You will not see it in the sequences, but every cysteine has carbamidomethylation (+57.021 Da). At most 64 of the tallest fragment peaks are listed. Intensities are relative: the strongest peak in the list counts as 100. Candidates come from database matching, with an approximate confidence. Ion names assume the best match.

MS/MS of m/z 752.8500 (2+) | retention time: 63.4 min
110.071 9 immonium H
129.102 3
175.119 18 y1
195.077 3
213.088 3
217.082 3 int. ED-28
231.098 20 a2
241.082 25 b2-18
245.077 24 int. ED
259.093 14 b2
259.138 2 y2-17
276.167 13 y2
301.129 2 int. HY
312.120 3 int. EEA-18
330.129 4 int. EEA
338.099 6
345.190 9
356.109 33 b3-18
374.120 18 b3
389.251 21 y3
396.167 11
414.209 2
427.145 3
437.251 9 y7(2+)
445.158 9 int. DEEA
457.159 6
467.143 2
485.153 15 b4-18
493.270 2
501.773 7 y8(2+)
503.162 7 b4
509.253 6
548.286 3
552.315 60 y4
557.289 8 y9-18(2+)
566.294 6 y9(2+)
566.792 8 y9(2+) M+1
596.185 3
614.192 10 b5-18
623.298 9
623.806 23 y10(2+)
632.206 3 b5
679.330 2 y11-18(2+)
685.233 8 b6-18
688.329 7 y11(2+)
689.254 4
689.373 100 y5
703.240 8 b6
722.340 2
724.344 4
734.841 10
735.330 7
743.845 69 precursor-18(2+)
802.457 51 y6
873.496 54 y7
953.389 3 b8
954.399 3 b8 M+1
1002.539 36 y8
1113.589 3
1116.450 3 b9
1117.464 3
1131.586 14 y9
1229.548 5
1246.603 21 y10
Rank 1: EEDEEALHYLTR
Conf.: 0.99
PTMs: none; Formula: C64H97N17O25; Calculated monoisotopic mass: 1503.6842 Da; Error: +0.9 ppm; Species: Homo sapiens; Observed mass: 1503.685 Da; Stretches of unproven order: none

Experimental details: The sample was taken from Homo sapiens. Fragmentation type: HCD.